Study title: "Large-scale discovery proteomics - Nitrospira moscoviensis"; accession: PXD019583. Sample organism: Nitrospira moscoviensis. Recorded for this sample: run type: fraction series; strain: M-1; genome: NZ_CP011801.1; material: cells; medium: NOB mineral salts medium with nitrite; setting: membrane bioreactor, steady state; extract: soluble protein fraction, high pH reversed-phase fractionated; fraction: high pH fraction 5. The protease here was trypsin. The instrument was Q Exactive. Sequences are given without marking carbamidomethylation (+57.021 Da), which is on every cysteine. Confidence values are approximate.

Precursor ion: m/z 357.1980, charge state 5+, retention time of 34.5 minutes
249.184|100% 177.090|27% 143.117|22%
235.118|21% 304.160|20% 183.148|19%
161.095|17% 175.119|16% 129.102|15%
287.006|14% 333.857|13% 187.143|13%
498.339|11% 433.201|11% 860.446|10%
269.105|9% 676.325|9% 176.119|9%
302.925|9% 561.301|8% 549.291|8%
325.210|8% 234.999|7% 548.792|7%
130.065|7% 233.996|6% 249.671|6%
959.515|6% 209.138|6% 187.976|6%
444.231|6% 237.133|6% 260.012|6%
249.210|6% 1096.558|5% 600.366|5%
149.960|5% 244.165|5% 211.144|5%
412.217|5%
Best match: AGIPLPHHVALDKEER - high
Calculated mass: 1780.9584 Da
Error: -2.7 ppm
Intensity explained: 21%
Bonds covered: 9 of 15
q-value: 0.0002
Observed mass: 1780.954 Da
Order taken from the database: A1-L5, P6-H7, A10-L11
Fragment ions: [(175.119, "y1+"), (304.160, "y2+"), (433.201, "y3+"), (444.231, "y11+++"), (548.792, "y9++"), (549.291, "y9++ iso1"), (561.301, "y4+"), (676.325, "y5+"), (860.446, "y7+"), (959.515, "y8+"), (1096.558, "y9+")]